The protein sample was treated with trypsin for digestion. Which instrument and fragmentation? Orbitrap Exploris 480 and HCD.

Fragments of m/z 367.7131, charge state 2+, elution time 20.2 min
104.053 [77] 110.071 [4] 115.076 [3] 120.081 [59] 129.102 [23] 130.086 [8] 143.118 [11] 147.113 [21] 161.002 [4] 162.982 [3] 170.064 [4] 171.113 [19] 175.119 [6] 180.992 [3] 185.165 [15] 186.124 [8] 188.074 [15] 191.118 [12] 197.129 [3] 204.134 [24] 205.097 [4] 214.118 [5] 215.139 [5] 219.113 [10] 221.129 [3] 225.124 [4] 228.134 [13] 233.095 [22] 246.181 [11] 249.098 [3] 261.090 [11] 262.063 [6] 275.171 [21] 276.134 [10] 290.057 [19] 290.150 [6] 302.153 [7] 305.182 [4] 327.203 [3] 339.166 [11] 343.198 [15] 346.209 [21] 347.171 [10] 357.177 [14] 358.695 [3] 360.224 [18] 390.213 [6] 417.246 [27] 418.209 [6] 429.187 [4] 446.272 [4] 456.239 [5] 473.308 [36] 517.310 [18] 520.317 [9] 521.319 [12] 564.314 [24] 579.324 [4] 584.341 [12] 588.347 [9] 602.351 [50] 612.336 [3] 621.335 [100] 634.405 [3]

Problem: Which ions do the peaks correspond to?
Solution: [(120.081, "imm F"), (129.102, "y1-H2O+"), (130.086, "y1-NH3+"), (143.118, "a2+"), (147.113, "y1+"), (171.113, "b2+"), (186.124, "y2-H2O+"), (204.134, "y2+"), (214.118, "int AAA"), (275.171, "y3+"), (276.134, "int GFA"), (290.150, "int FAA"), (346.209, "y4+"), (347.171, "int GFAA"), (417.246, "y5+"), (564.314, "y6+"), (621.335, "y7+")]

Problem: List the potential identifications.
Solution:
- IGFAAAGK [secure]

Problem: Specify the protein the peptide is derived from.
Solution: Proteasome subunit alpha (prcA, A0A2M9SNJ1, Streptomyces albidoflavus), residues 60 to 67.